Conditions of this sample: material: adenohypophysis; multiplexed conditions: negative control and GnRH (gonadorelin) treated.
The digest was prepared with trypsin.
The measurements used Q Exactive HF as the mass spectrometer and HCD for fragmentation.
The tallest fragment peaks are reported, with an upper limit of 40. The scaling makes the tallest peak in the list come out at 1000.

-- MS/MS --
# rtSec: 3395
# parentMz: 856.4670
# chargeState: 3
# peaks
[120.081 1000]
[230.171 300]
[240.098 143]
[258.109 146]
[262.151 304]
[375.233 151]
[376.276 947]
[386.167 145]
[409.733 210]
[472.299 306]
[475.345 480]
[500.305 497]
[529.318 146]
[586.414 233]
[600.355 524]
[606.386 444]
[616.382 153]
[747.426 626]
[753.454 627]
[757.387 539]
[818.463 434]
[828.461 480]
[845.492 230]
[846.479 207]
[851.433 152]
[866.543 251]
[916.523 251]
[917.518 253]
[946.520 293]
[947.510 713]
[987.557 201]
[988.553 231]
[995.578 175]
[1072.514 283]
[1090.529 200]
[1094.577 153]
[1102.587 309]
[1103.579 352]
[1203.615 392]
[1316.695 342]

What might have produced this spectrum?
(+229.16)-LEPGDDFSLIQQEIFMVK(+229.16)
Est. probability: 0.98

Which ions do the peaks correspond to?
y1 +K(+229.16) 376.28, y2 +V 475.35, y3 +M 606.39, y4 +F 753.45, y5 +I 866.54, y6 +E 995.58, b2 +(+229.16)-LE 472.30, b8 1090.53, b9 +L 1203.62, b10 +I 1316.70, b8-H2O 1072.51, internal-QQE 386.17, Imm-F 120.08, intact tag 230.17